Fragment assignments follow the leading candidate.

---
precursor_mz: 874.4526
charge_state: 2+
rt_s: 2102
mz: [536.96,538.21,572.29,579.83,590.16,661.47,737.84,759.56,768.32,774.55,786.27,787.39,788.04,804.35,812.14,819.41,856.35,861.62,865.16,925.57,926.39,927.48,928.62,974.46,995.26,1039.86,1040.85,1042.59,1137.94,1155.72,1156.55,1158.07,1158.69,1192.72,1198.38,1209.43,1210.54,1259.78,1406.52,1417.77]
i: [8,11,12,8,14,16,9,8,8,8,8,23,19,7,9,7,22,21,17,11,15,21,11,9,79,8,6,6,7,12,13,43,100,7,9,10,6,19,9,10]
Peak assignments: y(5) at 661.47, y(7) +SI at 861.62, y(10) +PSL at 1158.69, y(10)^2+ at 579.83, y(11) +T at 1259.78, y(12) +F at 1406.52, y(13)^2+ +E at 768.32, b(5) at 590.16, y(13)-18^2+ at 759.56, b(5)-18 at 572.29, a(13) at 1417.77, y(6) or b(7) at 774.55, y(8) or b(9) at 974.46
Interpretation: IVEFTPSLSINDEQR
P(correct): 99%
Modified residues: none; Error: +6.8 ppm; Matched intensity: 38%; Cleavages seen: 6 of 14; Neutral mass: 1746.891 Da

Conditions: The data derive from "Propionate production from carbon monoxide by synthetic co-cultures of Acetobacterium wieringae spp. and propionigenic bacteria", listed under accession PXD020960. Organisms in this study: Acetobacterium wieringae and Anaerotignum neopropionicum DSM 3847. Cell pellets lysed in SDS buffer with sonication; 60 µg protein run shortly on SDS-PAGE, lane cut into four slices, reduced, alkylated, in-gel trypsin digested, C18 cleanup; nanoLC C18 reversed phase, LTQ-Orbitrap XL positive mode, data-dependent CID MS/MS, label-free quantitation. Sample details: strain: Acetobacterium wieringae strain JM + Anaerotignum neopropionicum DSM 3847; material: cell pellet; treatment: carbon monoxide with 20 mM acetate; medium: basal medium with 1 mM formate, 0.1 g/L yeast extract, 20 mM acetate, CO/N2/CO2 (50:30:20) headspace; time: day 15; extract: SDS lysate, in-gel trypsin digest; fraction: gel slice 1. The sample was digested using trypsin. The fragmentation method was CID. Fragment tolerance: 0.5 m/z.